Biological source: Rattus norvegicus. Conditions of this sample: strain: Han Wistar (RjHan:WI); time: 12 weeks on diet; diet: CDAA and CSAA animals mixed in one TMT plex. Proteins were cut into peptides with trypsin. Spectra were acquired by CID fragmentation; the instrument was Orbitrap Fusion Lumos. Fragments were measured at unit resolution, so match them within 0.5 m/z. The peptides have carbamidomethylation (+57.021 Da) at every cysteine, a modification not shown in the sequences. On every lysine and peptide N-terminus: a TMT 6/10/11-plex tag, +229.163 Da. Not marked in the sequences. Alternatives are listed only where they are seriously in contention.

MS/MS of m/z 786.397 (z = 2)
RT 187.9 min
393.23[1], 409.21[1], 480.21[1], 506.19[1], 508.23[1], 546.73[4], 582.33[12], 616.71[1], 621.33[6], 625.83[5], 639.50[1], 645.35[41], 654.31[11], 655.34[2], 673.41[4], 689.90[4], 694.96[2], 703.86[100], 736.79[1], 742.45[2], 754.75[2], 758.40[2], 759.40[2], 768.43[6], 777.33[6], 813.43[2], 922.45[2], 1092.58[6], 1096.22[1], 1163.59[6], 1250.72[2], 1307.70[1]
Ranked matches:
  ANNTEYGLASGVF (0.90)
Modifications: only the fixed ones
Formula: C67[13C]4H107N16[15N]O23
Explained intensity: 21%
Bond coverage: 5 of 12
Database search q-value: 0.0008
From protein: 10-formyltetrahydrofolate dehydrogenase (Aldh1l2, A0A8I5ZRH3)
Species: Rattus norvegicus
Termini: one end was not made by the enzyme
Residues the ladder does not order: A1-E5, G7-L8, S10-G11, V12-F13
Ions assigned:
393.23[1] ?, 409.21[1] y4, 480.21[1] y5, 506.19[1] ?, 508.23[1] ?, 546.73[4] ?, 582.33[12] b9++, 616.71[1] ?, 621.33[6] ?, 625.83[5] ?, 639.50[1] ?, 645.35[41] ?, 654.31[11] b11++, 655.34[2] ?, 673.41[4] ?, 689.90[4] ?, 694.96[2] ?, 703.86[100] ?, 736.79[1] ?, 742.45[2] ?, 754.75[2] ?, 758.40[2] ?, 759.40[2] b5, 768.43[6] ?, 777.33[6] p-H2O++, 813.43[2] ?, 922.45[2] b6, 1092.58[6] b8, 1096.22[1] ?, 1163.59[6] b9, 1250.72[2] ?, 1307.70[1] b11